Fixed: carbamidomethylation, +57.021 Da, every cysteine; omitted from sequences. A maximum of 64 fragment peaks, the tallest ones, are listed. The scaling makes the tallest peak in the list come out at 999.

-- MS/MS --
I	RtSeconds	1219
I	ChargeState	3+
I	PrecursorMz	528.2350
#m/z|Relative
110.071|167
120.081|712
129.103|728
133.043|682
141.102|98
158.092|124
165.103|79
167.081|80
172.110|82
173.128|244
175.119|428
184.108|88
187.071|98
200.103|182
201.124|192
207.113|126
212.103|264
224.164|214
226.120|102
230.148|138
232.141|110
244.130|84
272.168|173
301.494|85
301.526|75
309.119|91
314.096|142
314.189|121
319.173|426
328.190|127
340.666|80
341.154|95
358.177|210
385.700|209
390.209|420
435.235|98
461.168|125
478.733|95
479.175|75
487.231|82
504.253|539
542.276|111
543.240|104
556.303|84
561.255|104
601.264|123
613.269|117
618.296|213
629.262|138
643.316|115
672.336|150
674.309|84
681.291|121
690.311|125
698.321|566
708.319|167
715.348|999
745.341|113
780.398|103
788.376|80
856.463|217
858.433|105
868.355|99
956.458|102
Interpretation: TKDESFCPNNASGR
Probability: 98%
Alternatives: none
PTMs: only the fixed ones; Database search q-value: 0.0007; Specificity: one end was not made by the enzyme; Order taken from the database: T1-K2, D3-S5
Ions assigned: 120.081: immonium F; 133.043: immonium C(cam); 158.092: y1-NH3; 175.119: y1; 184.108: int. PN-CO; 212.103: int. PN; 230.148: b2; 232.141: y2; 244.130: int. KD; 319.173: y3; 358.177: y7++; 390.209: y4; 479.175: int. DESF; 487.231: y5-NH3; 504.253: y5; 543.240: b5-H2O; 561.255: b5; 601.264: y6-NH3; 618.296: y6; 690.311: b6-H2O; 698.321: y7-NH3; 708.319: b6; 715.348: y7; 868.355: b7

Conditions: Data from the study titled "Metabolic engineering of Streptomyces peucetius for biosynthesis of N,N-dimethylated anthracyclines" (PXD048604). Origin (species): Streptomyces peucetius subsp. caesius. Cleavage enzyme: trypsin. Tandem mass spectra were obtained on Q Exactive HF by means of HCD fragmentation.